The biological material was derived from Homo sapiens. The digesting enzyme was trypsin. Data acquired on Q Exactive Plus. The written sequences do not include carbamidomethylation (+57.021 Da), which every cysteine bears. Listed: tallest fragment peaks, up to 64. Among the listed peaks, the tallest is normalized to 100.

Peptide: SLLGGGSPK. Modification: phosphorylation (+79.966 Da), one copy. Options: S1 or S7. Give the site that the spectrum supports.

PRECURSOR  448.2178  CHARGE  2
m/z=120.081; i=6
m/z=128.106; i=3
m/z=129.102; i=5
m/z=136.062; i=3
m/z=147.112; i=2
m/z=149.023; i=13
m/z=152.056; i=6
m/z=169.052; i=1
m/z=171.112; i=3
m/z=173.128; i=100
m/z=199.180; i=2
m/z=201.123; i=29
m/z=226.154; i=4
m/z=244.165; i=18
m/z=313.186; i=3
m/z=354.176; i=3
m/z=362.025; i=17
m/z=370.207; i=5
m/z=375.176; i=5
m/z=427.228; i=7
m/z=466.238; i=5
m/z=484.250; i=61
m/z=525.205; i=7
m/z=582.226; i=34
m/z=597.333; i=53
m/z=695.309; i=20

S7 carries the modification: SLLGGGS[Phospho]PK. Ion evidence (b2 at 201.123, y6 at 582.226 and y7 at 695.309) fits S7, not S1.

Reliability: high, 99%
Peak identities:
ion	m/z
y1	147.112
y2	244.165
y5	525.205
y6	582.226
y7	695.309
b2	201.123
y1-H2O	129.102
y2-H2O	226.154
y3-H3PO4	313.186
y4-H3PO4	370.207
y5-H3PO4	427.228
y6-H3PO4	484.250
y7-H3PO4	597.333
a2	173.128
internal-LG	171.112